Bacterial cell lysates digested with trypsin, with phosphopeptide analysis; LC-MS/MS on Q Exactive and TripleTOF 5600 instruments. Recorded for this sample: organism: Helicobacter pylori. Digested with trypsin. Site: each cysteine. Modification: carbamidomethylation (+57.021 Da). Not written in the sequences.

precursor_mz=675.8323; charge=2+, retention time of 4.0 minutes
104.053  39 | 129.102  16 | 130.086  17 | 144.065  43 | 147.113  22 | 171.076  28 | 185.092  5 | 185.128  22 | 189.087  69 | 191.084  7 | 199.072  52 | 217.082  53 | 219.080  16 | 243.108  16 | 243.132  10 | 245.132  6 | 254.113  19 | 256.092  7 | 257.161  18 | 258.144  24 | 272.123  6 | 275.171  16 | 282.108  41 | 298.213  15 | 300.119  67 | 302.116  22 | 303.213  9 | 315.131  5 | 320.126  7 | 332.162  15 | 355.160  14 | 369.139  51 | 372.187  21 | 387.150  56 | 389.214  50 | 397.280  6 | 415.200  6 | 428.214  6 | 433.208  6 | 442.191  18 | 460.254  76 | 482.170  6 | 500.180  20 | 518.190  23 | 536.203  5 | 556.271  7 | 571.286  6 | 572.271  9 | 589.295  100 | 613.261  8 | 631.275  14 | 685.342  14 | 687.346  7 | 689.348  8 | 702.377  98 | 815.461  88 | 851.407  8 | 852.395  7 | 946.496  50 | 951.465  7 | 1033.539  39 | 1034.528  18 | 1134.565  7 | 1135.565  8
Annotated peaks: 147.113 y1 | 275.171 y2 | 389.214 y3 | 460.254 y4 | 589.295 y5 | 702.377 y6 | 815.461 y7 | 946.496 y8 | 1033.539 y9 | 217.082 b2 | 536.203 b5 | 129.102 y1-18 | 130.086 y1-17 | 257.161 y2-18 | 258.144 y2-17 | 372.187 y3-17 | 571.286 y5-18 | 572.271 y5-17 | 199.072 b2-18 | 300.119 b3-18 | 387.150 b4-18 | 518.190 b5-18 | 631.275 b6-18 | 189.087 a2 | 191.084 int SM-28 | 219.080 int SM | 243.108 int NQ | 243.132 int IE | 245.132 int ML | 302.116 int TSM-18 | 315.131 int EAN | 320.126 int TSM | 332.162 int SML | 428.214 int IEAN | 104.053 immonium M
Leading candidate: DTTSMLIEANQK (0.99)
Modifications: none | Bonds covered: 10 of 11 | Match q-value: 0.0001 | Protein: Adenylosuccinate synthetase (purA, P56137) | Position in protein: 194-205 | Species: Helicobacter pylori | Measured neutral mass: 1349.650 Da | Residues whose order the peaks leave open: D1-T2